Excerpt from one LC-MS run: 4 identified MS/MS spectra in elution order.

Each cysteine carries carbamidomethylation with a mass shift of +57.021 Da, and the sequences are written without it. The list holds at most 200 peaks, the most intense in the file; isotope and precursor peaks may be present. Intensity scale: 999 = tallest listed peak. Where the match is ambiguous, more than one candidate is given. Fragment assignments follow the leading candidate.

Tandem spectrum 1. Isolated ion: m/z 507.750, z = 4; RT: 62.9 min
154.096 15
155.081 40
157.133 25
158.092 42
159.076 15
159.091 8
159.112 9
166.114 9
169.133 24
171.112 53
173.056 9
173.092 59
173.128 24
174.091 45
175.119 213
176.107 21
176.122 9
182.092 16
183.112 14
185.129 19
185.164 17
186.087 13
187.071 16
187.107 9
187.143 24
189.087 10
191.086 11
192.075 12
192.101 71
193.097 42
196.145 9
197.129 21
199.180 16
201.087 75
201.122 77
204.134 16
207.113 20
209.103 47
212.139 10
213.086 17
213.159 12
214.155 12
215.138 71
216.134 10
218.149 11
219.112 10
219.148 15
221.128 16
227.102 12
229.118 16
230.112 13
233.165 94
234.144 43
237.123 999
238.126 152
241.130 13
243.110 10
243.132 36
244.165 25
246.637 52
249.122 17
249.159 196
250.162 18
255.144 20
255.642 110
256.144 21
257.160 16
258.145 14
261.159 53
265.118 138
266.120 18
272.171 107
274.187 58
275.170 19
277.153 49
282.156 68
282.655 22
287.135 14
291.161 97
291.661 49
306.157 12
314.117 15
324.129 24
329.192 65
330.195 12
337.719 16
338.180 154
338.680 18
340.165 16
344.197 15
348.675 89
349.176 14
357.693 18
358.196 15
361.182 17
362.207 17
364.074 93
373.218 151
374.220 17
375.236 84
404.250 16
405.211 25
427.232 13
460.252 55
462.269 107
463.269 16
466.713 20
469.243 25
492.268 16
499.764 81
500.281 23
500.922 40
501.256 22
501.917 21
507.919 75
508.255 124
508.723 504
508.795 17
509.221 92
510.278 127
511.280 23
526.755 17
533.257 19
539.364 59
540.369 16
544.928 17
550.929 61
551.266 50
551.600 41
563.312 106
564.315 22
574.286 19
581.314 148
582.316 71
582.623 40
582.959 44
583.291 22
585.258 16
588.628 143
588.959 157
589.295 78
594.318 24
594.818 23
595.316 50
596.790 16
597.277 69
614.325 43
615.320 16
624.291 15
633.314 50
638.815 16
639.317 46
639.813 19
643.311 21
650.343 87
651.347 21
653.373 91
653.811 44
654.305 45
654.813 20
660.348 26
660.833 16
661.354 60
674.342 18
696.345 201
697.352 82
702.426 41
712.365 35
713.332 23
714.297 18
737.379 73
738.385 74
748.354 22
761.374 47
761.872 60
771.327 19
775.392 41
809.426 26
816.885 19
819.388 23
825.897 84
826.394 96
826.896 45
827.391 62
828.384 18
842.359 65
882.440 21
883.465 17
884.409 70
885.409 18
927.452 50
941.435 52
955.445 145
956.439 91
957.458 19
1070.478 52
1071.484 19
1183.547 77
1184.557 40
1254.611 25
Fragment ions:
m/z 175.119: y1
m/z 272.171: y2
m/z 373.218: y3
m/z 510.278: y4
m/z 255.642: y4++
m/z 581.314: y5
m/z 291.161: y5++
m/z 696.345: y6
m/z 348.675: y6++
m/z 809.426: y7
m/z 405.211: y7++
m/z 469.243: y9++
m/z 526.755: y10++
m/z 761.374: y14++
m/z 825.897: y15++
m/z 550.929: y15+++
m/z 882.440: y16++
m/z 588.628: y16+++
m/z 265.118: b2
m/z 828.384: b15++
m/z 927.452: b17++
m/z 158.092: y1-NH3
m/z 255.144: y2-NH3
m/z 492.268: y4-H2O
m/z 246.637: y4-H2O++
m/z 563.312: y5-H2O
m/z 282.156: y5-H2O++
m/z 340.165: y6-NH3++
m/z 624.291: y12-NH3++
m/z 816.885: y15-H2O++
m/z 955.445: y17-NH3++
m/z 819.388: b15-H2O++
m/z 237.123: a2
m/z 157.133: internal AL-CO
m/z 159.076: internal DA-CO
m/z 173.056: internal DG
m/z 185.129: internal AL
m/z 187.071: internal DA
m/z 201.122: internal LD-CO
m/z 209.103: internal AH
m/z 213.086: internal PD
m/z 215.138: internal IE-CO
m/z 229.118: internal LD
m/z 243.132: internal IE
m/z 249.159: internal YI-CO
m/z 277.153: internal YI
m/z 324.129: internal DAH
m/z 500.281: internal IETR
m/z 176.122: y1 isotope
m/z 238.126: a2 isotope
m/z 250.162: internal YI-CO isotope
m/z 256.144: y4++ isotope
m/z 266.120: b2 isotope
m/z 282.655: y5-H2O++ isotope
m/z 291.661: y5++ isotope
m/z 349.176: y6++ isotope
m/z 374.220: y3 isotope
m/z 511.280: y4 isotope
m/z 551.266: y15+++ isotope
m/z 551.600: y15+++ 2nd isotope
m/z 564.315: y5-H2O isotope
m/z 582.316: y5 isotope
m/z 588.959: y16+++ isotope
m/z 589.295: y16+++ 2nd isotope
m/z 697.352: y6 isotope
m/z 761.872: y14++ isotope
m/z 826.394: y15++ isotope
m/z 826.896: y15++ 2nd isotope
m/z 827.391: y15++ 3rd isotope
Best hit: TYIETRPDDGALDAHTPR (very strong)
Bonds covered: 12 of 17
Further peaks fit a co-eluting peptide: IFTLHADHEQNASTSTVR/4 at m/z 507.50, with b2 261.159, y2 274.187, b3 362.207, y3 375.236, y4 462.269, y6 650.343

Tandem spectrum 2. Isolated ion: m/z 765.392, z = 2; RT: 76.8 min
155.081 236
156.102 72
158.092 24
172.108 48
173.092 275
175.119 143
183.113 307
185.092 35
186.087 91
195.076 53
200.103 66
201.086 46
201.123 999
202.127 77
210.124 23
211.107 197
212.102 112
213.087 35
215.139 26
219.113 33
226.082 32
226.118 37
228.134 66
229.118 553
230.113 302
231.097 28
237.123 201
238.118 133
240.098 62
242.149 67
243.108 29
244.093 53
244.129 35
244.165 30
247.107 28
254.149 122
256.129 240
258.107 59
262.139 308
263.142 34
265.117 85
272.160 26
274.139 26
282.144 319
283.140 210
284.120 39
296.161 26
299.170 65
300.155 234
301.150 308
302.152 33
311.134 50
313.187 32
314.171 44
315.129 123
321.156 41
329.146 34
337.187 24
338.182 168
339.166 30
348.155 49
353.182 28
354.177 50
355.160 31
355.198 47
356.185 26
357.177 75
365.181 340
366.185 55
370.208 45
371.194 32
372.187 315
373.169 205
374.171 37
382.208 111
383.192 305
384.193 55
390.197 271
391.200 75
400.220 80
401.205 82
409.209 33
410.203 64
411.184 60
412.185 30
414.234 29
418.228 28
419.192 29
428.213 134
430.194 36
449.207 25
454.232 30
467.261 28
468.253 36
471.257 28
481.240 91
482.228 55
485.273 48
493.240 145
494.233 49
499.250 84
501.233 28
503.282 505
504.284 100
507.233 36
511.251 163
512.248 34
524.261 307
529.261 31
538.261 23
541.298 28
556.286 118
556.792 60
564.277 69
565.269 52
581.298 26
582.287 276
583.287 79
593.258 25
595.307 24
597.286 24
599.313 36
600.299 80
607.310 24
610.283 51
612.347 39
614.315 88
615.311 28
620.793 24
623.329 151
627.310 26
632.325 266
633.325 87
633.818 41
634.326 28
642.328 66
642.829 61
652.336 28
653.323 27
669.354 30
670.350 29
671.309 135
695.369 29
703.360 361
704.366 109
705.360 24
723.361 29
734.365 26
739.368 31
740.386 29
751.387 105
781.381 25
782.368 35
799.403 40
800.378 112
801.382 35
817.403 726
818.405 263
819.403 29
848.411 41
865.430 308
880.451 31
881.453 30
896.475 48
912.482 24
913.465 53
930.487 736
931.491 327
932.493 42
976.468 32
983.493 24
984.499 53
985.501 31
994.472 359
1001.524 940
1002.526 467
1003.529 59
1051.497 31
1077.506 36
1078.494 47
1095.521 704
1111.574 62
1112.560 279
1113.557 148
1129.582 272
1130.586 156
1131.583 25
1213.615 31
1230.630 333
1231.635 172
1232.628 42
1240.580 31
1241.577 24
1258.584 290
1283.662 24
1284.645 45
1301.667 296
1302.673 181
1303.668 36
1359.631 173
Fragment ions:
m/z 262.139: y2
m/z 390.197: y3
m/z 503.282: y4
m/z 632.325: y5
m/z 703.360: y6
m/z 817.403: y7
m/z 409.209: y7++
m/z 930.487: y8
m/z 1001.524: y9
m/z 1129.582: y10
m/z 1230.630: y11
m/z 1301.667: y12
m/z 229.118: b2
m/z 300.155: b3
m/z 401.205: b4
m/z 529.261: b5
m/z 600.299: b6
m/z 244.129: y2-H2O
m/z 372.187: y3-H2O
m/z 373.169: y3-NH3
m/z 485.273: y4-H2O
m/z 614.315: y5-H2O
m/z 800.378: y7-NH3
m/z 912.482: y8-H2O
m/z 913.465: y8-NH3
m/z 984.499: y9-NH3
m/z 1111.574: y10-H2O
m/z 1112.560: y10-NH3
m/z 556.286: y10-H2O++
m/z 607.310: y11-NH3++
m/z 1283.662: y12-H2O
m/z 1284.645: y12-NH3
m/z 642.328: y12-H2O++
m/z 211.107: b2-H2O
m/z 282.144: b3-H2O
m/z 383.192: b4-H2O
m/z 511.251: b5-H2O
m/z 582.287: b6-H2O
m/z 695.369: b7-H2O
m/z 880.451: b9-H2O
m/z 201.123: a2
m/z 272.160: a3
m/z 158.092: internal NA-CO
m/z 172.108: internal QA-CO
m/z 186.087: internal NA
m/z 200.103: internal QA
m/z 201.086: internal AE
m/z 212.102: internal TQ-H2O
m/z 228.134: internal LN
m/z 230.113: internal TQ
m/z 242.149: internal LQ
m/z 244.093: internal QD
m/z 283.140: internal ATQ-H2O
m/z 296.161: internal AEL-H2O
m/z 299.170: internal ALN
m/z 301.150: internal ATQ
m/z 313.187: internal QAL
m/z 314.171: internal AEL
m/z 315.129: internal NAE
m/z 353.182: internal ELQ-H2O
m/z 357.177: internal LQD
m/z 370.208: internal ALNA
m/z 371.194: internal ELQ
m/z 400.220: internal VATQ
m/z 414.234: internal TQAL
m/z 428.213: internal LNAE
m/z 202.127: a2 isotope
m/z 263.142: y2 isotope
m/z 302.152: internal ATQ isotope
m/z 374.171: y3-NH3 isotope
m/z 384.193: b4-H2O isotope
m/z 391.200: y3 isotope
m/z 504.284: y4 isotope
m/z 556.792: y10-H2O++ isotope
m/z 583.287: b6-H2O isotope
m/z 633.325: y5 isotope
m/z 634.326: y5 2nd isotope
m/z 642.829: y12-H2O++ isotope
m/z 704.366: y6 isotope
m/z 801.382: y7-NH3 isotope
m/z 818.405: y7 isotope
m/z 819.403: y7 2nd isotope
m/z 881.453: b9-H2O isotope
m/z 931.491: y8 isotope
m/z 932.493: y8 2nd isotope
m/z 985.501: y9-NH3 isotope
m/z 1002.526: y9 isotope
m/z 1003.529: y9 2nd isotope
m/z 1113.557: y10-NH3 isotope
m/z 1130.586: y10 isotope
m/z 1131.583: y10 2nd isotope
m/z 1231.635: y11 isotope
m/z 1232.628: y11 2nd isotope
m/z 1302.673: y12 isotope
m/z 1303.668: y12 2nd isotope
Best hit: EVATQALNAELQDK (very strong)
Bonds covered: 11 of 13
Further peaks fit a co-eluting peptide: ATTYTENQVWYR/2 at m/z 766.36, with b2 173.092, y1 175.119, b3 274.139, y2 338.182, y3 524.261, y4 623.329, y5 751.387, y6 865.430, y7 994.472, y8 1095.521, y9 1258.584, y10 1359.631

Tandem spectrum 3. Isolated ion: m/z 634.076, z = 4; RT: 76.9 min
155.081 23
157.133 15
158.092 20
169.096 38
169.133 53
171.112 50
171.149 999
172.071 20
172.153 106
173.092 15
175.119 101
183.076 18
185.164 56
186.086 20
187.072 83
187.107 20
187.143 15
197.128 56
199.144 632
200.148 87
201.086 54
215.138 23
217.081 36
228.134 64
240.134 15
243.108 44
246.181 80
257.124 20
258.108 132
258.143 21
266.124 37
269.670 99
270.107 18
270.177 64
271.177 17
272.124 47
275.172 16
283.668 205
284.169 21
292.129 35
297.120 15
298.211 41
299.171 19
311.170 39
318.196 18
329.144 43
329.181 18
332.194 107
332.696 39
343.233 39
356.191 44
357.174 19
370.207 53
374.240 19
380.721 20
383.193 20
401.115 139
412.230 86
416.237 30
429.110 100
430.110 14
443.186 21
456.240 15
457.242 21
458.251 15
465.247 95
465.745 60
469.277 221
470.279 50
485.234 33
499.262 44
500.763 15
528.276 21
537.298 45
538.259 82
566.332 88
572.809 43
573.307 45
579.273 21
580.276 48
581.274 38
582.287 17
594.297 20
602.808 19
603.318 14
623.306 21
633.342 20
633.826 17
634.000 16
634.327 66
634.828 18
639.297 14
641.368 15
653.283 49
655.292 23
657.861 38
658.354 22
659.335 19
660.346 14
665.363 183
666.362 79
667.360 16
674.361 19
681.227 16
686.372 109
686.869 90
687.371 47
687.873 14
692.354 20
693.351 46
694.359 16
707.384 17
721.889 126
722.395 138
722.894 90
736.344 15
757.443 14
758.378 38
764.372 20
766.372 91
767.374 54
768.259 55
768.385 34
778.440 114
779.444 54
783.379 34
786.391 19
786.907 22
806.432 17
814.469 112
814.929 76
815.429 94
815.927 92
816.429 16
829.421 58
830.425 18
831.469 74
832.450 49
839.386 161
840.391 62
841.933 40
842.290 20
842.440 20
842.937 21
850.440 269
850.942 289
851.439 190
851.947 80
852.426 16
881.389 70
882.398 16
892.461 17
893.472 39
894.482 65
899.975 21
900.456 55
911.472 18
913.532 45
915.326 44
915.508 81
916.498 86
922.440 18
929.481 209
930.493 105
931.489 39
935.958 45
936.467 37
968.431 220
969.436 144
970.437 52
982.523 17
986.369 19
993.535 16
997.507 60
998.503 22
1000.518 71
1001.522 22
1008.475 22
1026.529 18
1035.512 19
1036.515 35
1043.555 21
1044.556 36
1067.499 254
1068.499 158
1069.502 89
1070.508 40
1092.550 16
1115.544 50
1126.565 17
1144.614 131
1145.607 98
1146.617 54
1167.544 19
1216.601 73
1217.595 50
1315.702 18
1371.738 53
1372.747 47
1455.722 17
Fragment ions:
m/z 275.172: y2
m/z 412.230: y3
m/z 674.361: y5
m/z 929.481: y8
m/z 465.247: y8++
m/z 1000.518: y9
m/z 500.763: y9++
m/z 1115.544: y10
m/z 1216.601: y11
m/z 786.391: y15++
m/z 935.958: y18++
m/z 370.207: b4
m/z 469.277: b5
m/z 566.332: b6
m/z 283.668: b6++
m/z 332.194: b7++
m/z 380.721: b8++
m/z 831.469: b9
m/z 416.237: b9++
m/z 602.808: b13++
m/z 258.143: y2-NH3
m/z 758.378: y6-NH3
m/z 911.472: y8-H2O
m/z 456.240: y8-H2O++
m/z 692.354: y13-NH3++
m/z 594.297: b13-NH3++
m/z 284.169: b6++ isotope
m/z 332.696: b7++ isotope
m/z 465.745: y8++ isotope
m/z 470.279: b5 isotope
m/z 930.493: y8 isotope
m/z 931.489: y8 2nd isotope
m/z 936.467: y18++ isotope
m/z 1001.522: y9 isotope
m/z 1217.595: y11 isotope
Best hit: SGKPVPPPAMGNALTDAPGTYVHQK (strong)
Bonds covered: 15 of 24
Further peaks fit a co-eluting peptide: VVAGEAGGITQHIGAYQVK/3 at m/z 633.34, with b2 199.144, y2 246.181, y3 374.240, y6 665.363, y7 778.440, y8 915.508, y9 1043.555, y10 1144.614, y13 1371.738

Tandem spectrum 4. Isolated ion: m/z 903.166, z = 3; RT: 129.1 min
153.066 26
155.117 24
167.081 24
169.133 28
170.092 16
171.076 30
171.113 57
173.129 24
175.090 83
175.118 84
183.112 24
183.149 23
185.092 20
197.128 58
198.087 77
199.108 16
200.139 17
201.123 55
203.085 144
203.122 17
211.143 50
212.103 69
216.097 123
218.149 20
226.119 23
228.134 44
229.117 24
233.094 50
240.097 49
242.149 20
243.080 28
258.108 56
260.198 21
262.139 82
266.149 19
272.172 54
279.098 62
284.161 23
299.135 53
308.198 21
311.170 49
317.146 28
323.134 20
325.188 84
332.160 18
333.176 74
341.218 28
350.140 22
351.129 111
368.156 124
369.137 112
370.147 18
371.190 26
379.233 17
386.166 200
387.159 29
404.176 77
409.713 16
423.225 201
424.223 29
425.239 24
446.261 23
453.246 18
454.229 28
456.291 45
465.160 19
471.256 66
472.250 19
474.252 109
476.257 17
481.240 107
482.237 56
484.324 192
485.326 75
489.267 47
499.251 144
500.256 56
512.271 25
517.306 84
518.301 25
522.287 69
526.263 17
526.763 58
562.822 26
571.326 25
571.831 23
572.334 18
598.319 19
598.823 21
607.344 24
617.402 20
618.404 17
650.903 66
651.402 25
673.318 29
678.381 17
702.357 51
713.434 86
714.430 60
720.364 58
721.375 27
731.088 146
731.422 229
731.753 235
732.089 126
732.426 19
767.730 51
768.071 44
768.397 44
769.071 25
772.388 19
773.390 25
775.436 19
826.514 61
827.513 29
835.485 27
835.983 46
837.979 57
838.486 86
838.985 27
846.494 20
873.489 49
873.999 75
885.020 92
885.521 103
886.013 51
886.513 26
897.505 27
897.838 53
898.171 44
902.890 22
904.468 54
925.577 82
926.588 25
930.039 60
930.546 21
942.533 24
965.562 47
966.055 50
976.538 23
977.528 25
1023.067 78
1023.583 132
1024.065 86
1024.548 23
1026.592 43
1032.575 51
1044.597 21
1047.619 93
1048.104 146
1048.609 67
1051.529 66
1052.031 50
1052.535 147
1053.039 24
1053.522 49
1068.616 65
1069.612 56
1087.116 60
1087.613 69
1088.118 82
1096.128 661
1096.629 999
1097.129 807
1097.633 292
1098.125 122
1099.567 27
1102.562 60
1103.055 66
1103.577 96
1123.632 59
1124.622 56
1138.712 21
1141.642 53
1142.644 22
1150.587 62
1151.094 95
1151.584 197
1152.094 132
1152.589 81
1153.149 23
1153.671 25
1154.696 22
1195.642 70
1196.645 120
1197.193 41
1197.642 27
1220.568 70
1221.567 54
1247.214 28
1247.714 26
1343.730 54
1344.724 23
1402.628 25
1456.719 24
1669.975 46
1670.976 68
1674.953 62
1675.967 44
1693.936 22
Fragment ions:
m/z 262.139: y2
m/z 333.176: y3
m/z 446.261: y4
m/z 517.306: y5
m/z 1026.592: y10
m/z 1123.632: y11
m/z 1669.975: y16
m/z 835.485: y16++
m/z 885.020: y17++
m/z 942.533: y18++
m/z 1047.619: y20++
m/z 216.097: b2
m/z 317.146: b3
m/z 404.176: b4
m/z 1096.128: b21++
m/z 198.087: b2-H2O
m/z 299.135: b3-H2O
m/z 386.166: b4-H2O
m/z 387.159: b4-NH3
m/z 499.251: b5-H2O
m/z 1087.116: b21-H2O++
m/z 897.505: p-NH3+++
m/z 266.149: internal PPA
m/z 308.198: internal IPP
m/z 371.190: internal DALA
m/z 379.233: internal PPAL
m/z 423.225: internal PPLD
m/z 425.239: internal PLDV
m/z 607.344: internal PPALLD
m/z 500.256: b5-H2O isotope
m/z 835.983: y16++ isotope
m/z 885.521: y17++ isotope
m/z 897.838: p-NH3+++ isotope
m/z 898.171: p-NH3+++ 2nd isotope
m/z 1087.613: b21-H2O++ isotope
m/z 1088.118: b21-H2O++ 2nd isotope
m/z 1096.629: b21++ isotope
m/z 1097.129: b21++ 2nd isotope
m/z 1097.633: b21++ 3rd isotope
m/z 1670.976: y16 isotope
Best hit: QSTSIPPLDVPRPPVPPALLDALADK (strong)
Bonds covered: 13 of 25
Further peaks fit a co-eluting peptide: TPHLGDVPYAVVMEPNLVVEYYAK/3 at m/z 902.13, with b2 199.108, y2 218.149, y5 673.318, b7 720.364, y6 772.388, b11 1150.587, y10 1195.642

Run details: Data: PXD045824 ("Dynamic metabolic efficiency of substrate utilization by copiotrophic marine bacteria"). The study's record names Alteromonas macleodii and Ruegeria pomeroyi DSS-3. The sample: strain: DSS-3; material: cells; medium: acetate. The protease here was trypsin. Instrument = Orbitrap Fusion.